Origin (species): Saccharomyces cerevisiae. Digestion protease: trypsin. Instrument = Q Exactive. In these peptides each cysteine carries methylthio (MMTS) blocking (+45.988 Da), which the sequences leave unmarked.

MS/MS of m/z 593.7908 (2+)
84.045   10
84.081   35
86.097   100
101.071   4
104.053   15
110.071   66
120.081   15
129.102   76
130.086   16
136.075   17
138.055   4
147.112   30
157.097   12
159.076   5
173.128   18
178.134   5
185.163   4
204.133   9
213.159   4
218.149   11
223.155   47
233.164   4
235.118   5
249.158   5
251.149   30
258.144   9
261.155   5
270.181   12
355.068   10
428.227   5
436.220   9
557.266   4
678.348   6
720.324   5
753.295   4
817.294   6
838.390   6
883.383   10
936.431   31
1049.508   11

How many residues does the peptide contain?
A total of 10 residues.

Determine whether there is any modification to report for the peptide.
No modification to report.

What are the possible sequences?
HIEELESMAK - confident

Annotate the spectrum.
84.045 (immonium E-H2O) | 84.081 (immonium K-NH3) | 86.097 (immonium L/I) | 104.053 (immonium M) | 110.071 (immonium H) | 129.102 (y1-H2O) | 130.086 (y1-NH3) | 147.112 (y1) | 218.149 (y2) | 223.155 (a2) | 251.149 (b2) | 436.220 (y4) | 678.348 (y6) | 838.390 (b7) | 936.431 (y8) | 1049.508 (y9)